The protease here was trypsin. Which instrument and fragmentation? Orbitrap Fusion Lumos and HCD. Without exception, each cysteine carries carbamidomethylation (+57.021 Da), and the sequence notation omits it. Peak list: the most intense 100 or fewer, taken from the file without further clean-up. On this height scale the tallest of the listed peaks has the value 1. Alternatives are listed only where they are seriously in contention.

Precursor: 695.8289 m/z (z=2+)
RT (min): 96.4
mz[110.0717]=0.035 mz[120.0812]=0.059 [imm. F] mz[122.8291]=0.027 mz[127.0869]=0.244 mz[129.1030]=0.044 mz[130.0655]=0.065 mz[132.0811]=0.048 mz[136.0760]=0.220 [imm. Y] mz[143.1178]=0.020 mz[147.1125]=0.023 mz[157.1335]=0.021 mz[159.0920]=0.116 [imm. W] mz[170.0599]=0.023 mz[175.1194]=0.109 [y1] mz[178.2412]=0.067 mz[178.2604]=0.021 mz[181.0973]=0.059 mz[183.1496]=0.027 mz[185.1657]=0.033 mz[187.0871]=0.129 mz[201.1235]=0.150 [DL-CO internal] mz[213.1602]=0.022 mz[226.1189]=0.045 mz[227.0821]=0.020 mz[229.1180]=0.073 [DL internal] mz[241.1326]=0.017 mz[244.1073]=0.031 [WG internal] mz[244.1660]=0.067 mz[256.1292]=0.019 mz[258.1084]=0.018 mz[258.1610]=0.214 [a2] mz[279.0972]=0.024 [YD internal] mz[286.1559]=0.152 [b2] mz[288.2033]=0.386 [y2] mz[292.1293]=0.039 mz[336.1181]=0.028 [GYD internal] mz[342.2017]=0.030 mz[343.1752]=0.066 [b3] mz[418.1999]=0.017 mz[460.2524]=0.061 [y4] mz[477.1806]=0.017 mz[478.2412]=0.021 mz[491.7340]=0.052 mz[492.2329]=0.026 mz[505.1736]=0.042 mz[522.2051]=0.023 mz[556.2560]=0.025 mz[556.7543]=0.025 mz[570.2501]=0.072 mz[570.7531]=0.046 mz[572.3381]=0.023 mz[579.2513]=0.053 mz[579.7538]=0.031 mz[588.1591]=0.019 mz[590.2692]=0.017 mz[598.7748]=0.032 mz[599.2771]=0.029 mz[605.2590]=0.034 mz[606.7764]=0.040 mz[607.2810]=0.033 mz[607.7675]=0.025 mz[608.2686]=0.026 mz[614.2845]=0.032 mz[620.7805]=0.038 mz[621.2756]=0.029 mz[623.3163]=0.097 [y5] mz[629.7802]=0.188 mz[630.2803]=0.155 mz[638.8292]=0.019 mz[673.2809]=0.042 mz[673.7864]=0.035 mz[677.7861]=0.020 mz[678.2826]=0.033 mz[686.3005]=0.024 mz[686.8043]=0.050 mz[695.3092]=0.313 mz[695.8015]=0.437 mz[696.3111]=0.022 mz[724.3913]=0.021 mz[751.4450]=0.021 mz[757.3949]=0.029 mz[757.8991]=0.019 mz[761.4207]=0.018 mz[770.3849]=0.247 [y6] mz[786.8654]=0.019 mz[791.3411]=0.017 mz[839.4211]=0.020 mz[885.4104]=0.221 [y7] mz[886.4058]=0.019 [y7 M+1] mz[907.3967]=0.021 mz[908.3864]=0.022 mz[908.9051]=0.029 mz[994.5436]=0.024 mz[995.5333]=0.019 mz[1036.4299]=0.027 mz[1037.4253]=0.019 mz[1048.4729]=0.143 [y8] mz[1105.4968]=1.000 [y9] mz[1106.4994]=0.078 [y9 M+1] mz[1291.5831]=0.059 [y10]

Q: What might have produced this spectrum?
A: VWGYDFYGDLR
Certainty: 99%

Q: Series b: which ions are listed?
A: b2 and b3.

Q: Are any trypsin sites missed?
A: No missed cleavages.

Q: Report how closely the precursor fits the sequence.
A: By calculation the m/z is 695.8250, which means an error of +5.7 ppm.

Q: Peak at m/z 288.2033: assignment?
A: Identity of m/z 288.2033: y2 - the last 2 residues (LR), charge 1+.